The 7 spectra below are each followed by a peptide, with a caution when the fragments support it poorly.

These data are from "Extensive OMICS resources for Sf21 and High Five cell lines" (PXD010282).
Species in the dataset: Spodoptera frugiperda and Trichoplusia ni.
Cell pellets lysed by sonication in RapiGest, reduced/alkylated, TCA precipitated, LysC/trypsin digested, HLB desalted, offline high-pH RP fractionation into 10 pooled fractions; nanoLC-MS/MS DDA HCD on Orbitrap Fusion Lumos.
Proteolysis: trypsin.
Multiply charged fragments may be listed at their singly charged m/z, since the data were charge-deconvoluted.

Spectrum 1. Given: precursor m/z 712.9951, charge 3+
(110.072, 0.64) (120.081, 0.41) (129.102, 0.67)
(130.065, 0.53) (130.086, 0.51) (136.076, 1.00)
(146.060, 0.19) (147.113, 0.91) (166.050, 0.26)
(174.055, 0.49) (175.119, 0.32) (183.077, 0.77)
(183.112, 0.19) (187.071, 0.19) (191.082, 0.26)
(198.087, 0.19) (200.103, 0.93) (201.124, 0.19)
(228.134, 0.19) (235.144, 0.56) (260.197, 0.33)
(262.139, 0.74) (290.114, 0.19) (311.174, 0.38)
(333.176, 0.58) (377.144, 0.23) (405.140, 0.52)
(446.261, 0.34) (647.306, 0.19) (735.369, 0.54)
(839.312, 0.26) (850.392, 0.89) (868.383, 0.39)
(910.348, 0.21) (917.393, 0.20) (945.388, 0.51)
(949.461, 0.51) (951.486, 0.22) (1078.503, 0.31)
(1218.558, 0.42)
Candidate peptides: not identified

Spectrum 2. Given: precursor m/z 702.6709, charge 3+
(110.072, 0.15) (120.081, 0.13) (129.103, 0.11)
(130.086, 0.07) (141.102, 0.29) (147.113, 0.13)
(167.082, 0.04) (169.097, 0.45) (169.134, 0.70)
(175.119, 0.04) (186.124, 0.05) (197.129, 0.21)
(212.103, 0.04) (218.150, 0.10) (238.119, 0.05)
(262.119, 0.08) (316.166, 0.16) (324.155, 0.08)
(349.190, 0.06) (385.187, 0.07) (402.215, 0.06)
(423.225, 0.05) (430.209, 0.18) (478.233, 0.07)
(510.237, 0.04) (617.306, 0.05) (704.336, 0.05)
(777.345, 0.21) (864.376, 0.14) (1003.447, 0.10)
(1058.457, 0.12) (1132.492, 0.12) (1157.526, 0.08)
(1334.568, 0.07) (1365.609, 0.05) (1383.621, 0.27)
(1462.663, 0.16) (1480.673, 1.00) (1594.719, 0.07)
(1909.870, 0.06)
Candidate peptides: no confident match

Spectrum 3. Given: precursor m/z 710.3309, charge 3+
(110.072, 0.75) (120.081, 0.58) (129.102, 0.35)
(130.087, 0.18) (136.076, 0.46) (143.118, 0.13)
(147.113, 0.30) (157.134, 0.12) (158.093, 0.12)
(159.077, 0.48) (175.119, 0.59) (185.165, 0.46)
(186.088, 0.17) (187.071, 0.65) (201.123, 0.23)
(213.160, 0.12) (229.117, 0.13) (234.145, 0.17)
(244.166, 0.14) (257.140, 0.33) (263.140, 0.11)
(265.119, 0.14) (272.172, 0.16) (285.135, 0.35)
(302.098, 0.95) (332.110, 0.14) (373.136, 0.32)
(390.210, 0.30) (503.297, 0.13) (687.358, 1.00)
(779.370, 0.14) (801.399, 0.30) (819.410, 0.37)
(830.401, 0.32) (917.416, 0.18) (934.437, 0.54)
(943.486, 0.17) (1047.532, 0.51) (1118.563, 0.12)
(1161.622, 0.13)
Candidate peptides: no peptide assigned

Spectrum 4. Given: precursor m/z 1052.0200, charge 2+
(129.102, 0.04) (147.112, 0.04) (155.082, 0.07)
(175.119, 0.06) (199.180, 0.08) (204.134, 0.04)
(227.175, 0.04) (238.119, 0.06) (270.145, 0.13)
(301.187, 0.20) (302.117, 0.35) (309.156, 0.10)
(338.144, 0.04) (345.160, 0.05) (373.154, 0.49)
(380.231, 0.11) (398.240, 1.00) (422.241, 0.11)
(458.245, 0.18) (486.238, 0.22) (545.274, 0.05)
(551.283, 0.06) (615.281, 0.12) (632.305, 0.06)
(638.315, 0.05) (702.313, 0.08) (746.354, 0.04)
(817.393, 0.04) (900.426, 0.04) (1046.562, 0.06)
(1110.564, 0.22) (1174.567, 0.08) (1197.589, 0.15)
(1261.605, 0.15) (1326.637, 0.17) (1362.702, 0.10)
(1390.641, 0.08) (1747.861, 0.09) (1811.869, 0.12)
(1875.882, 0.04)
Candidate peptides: no peptide assigned

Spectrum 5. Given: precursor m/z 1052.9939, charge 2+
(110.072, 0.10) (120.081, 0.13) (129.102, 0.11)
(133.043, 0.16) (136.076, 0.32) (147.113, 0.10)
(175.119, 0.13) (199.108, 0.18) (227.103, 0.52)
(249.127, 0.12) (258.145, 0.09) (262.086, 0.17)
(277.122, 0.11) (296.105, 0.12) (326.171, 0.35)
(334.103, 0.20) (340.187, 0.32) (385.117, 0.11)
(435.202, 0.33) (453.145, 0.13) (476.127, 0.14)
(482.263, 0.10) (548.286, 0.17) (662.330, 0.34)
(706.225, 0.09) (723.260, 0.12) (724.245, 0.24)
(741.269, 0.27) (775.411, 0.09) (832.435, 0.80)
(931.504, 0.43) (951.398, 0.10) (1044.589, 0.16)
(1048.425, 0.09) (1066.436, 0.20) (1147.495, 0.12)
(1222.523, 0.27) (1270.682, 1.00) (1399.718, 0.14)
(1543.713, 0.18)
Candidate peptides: no reliable match

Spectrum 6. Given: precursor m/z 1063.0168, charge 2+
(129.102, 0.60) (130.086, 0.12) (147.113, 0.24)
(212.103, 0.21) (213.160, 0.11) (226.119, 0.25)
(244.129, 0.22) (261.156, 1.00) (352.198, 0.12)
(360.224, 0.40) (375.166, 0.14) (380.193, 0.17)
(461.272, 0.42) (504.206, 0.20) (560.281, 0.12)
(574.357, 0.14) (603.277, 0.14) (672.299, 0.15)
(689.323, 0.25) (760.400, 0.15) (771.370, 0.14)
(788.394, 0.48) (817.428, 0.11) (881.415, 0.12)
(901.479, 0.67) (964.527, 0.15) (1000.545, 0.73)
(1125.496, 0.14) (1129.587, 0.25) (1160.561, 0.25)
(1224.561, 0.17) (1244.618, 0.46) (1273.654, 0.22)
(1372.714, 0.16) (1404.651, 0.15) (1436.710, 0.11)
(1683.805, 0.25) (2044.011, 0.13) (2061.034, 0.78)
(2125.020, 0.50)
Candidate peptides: {"KGPNYEVIVEDC[Carbamidomethyl]M[Oxidation]LTVNK": "firm, 99%"}
What each peak is:
  261.16 y2
  1000.55 b9
  901.48 b8
  129.10 y1-H2O
  2125.02 parent
  788.39 b7
  1244.62 b11
  461.27 y4
  360.22 y3
  1129.59 b10
  689.32 b6
  1160.56 y10-CH4SO
  147.11 y1
  244.13 y2-NH3
  1273.65 y11-CH4SO
  212.10 internal PN
  504.21 internal PNYE
  380.19 b4-NH3
  1224.56 y10
  1372.71 y12-CH4SO
  760.40 a7
  1404.65 b12
  672.30 b6-NH3
  375.17 internal PNY
  1125.50 y9
  603.28 internal PNYEV
  574.36 y5
  771.37 b7-NH3
  881.42 y7
  560.28 b5
  130.09 y1-NH3
  213.16 internal VI
  817.43 y7-CH4SO
  1436.71 y12

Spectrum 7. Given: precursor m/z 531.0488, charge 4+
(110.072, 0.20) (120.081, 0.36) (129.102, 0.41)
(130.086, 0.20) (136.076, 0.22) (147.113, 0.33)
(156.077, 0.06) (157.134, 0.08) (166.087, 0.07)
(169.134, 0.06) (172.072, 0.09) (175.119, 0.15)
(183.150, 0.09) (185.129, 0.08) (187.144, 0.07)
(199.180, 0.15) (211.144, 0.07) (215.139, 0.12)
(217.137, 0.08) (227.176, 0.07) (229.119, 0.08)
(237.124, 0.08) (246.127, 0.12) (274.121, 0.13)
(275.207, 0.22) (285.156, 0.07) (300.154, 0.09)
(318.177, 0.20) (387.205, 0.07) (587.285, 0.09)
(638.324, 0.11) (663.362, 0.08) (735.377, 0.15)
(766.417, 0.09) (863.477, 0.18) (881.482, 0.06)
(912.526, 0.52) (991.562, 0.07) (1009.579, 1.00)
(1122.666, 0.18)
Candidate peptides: not identified